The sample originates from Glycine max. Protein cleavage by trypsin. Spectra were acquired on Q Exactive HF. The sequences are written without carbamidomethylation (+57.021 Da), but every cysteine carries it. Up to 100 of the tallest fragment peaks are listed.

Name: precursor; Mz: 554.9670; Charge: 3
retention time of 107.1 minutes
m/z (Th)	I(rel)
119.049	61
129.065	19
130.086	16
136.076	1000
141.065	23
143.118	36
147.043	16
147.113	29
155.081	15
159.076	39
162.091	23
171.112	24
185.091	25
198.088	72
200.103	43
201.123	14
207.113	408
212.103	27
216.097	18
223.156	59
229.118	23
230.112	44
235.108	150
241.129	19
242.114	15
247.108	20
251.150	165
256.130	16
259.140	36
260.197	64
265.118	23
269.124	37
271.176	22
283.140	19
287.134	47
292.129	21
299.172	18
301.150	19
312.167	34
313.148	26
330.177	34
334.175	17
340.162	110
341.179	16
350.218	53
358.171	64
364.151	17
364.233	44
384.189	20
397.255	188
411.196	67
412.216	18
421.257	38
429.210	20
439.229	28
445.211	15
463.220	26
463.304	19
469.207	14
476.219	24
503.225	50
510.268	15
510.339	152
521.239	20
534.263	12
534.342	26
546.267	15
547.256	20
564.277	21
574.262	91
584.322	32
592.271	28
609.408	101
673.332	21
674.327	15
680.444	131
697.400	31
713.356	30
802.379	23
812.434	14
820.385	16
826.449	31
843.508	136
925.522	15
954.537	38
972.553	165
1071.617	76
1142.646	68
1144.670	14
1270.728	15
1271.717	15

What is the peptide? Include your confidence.
#1 YAGTGAAVEYAVLHLK | 99%

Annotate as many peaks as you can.
int AG 129.065; y1-NH3 130.086; immonium Y 136.076; int GT-H2O 141.065; int AV-CO 143.118; y1 147.113; int GT 159.076; int AV 171.112; int GTG-H2O 198.088; int GAA 200.103; int VE-CO 201.123; a2 207.113; int AGT-H2O 212.103; int GTG 216.097; int LH-CO 223.156; int VE 229.118; int AGT 230.112; b2 235.108; int LH 251.150; y2 260.197; int AGTG 287.134; b3 292.129; int GAAV 299.172; int TGAA 301.150; int YAV 334.175; int VLH 350.218; int EYA 364.151; int LHL 364.233; y3 397.255; int AVLH 421.257; int AVEY 463.220; int VLHL 463.304; b6-H2O 503.225; y4 510.339; b6 521.239; a7 564.277; b7-H2O 574.262; b7 592.271; y5 609.408; b8-H2O 673.332; y6 680.444; b9-H2O 802.379; b9 820.385; y7 843.508; y8-H2O 954.537; y8 972.553; y9 1071.617; y10 1142.646

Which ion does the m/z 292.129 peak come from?
mz=292.129; ion=b3; description=the first 3 residues (YAG), charge 1+

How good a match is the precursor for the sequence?
The theoretical value, m/z 554.9665, yields a relative error of +0.9 ppm.